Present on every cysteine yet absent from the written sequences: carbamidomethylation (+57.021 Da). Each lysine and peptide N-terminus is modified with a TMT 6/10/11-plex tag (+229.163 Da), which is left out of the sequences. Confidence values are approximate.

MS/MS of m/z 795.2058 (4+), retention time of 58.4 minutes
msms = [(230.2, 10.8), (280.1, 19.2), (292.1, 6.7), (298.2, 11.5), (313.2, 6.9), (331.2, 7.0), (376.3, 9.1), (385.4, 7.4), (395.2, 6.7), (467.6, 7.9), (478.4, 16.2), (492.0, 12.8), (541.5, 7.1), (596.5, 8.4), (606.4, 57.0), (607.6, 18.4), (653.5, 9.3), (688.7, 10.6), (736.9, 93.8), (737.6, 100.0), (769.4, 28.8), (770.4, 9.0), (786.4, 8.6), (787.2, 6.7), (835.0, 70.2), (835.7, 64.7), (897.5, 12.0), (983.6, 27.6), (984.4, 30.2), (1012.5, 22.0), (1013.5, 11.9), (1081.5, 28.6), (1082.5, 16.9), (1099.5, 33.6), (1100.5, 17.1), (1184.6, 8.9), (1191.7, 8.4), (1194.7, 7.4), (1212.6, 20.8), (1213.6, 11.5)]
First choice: TFQYQDSLPSLPVPALEESLKK
Probability correct: 99%
Mods: only the fixed ones
Elemental formula: C138[13C]12H240N29[15N]3O42
Theoretical neutral mass: 3176.7942 Da
Matched intensity: 64%
Backbone bonds with an ion: 15 of 21
Protein's organism: Mus musculus
Precursor neutral mass: 3176.794 Da
Order not shown by the fragments: P9-L11, A15-L16, S19-K21
Interpreted peaks: 736.9 is y_9 2+; 835.0 is y_11 2+; 606.4 is b_3; 1099.5 is b_7; 769.4 is b_4; 1081.5 is b_7-H2O; 983.6 is y_14 2+; 1012.5 is b_6; 1212.6 is b_8; 607.6 is b_3 13C; 1100.5 is b_7 13C; 478.4 is b_2; 897.5 is b_5; 1013.5 is b_6 13C; 1213.6 is b_8 13C; 688.7 is y_8 2+; 376.3 is y_1; 770.4 is b_4 13C; 1184.6 is a_8; 786.4 is y_10 2+; 1191.7 is y_6; 596.5 is y_6 2+; 467.6 is y_4 2+; 385.4 is b_4 2+; 1194.7 is b_8-H2O; 331.2 is b_1

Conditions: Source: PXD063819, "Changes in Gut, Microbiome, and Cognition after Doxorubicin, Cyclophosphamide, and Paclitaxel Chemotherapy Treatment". Sampled organism(s): Mus musculus. The protease here was trypsin. Mass spectrometer used: Orbitrap Eclipse. MS2 resolution: low (0.5 m/z tolerance).